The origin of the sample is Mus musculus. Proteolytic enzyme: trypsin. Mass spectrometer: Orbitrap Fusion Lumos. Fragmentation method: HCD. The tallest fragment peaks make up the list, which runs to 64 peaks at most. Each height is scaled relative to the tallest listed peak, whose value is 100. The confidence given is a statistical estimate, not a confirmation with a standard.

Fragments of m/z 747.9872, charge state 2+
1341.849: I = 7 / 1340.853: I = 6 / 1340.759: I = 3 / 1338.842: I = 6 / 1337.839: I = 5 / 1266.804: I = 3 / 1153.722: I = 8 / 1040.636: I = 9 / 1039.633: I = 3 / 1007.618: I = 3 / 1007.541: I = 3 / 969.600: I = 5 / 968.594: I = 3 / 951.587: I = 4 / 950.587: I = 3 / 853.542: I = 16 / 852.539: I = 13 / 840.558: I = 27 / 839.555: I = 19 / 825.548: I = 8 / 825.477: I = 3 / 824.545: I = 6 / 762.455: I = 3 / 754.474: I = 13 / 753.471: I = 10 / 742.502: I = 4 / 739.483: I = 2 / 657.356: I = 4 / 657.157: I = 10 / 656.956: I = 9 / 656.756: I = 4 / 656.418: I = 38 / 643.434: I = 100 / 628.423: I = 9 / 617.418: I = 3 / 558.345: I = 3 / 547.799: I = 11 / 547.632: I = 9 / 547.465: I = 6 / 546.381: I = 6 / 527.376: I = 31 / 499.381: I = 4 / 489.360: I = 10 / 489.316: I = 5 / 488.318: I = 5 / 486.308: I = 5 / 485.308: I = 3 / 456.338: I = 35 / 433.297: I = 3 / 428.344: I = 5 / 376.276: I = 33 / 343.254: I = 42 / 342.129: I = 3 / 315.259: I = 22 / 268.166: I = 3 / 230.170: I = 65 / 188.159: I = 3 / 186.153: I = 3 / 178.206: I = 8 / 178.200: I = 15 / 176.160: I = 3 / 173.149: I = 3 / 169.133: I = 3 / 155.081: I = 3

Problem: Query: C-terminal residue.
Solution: The residue is lysine (K).

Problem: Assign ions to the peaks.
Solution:
* 155.081 = internal-PG
* 230.170 = intact tag
* 268.166 = internal-PGI
* 315.259 = a1
* 343.254 = b1
* 376.276 = y1
* 428.344 = a2
* 456.338 = b2
* 489.360 = y2
* 499.381 = a3
* 527.376 = b3
* 546.381 = y3
* 628.423 = a4
* 643.434 = y4
* 656.418 = b4
* 742.502 = y5
* 753.471 = b5
* 824.545 = a6
* 839.555 = y6
* 852.539 = b6
* 950.587 = y7-H2O
* 968.594 = y7
* 1039.633 = y8

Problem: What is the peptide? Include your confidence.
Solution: [+229.1629]-LLAEPVPGIK[+229.1629]
Chance of being right: 99%

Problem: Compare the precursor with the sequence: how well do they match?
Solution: A theoretical m/z of 747.9866 puts the error at +0.8 ppm.

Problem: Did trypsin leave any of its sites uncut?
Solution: None present.

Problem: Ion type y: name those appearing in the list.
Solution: y1, y2, y3, y4, y5, y6, y7 and y8.

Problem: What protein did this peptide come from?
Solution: Ubiquitin-conjugating enzyme E2 N (Ube2n, P61089), residues 15 to 24.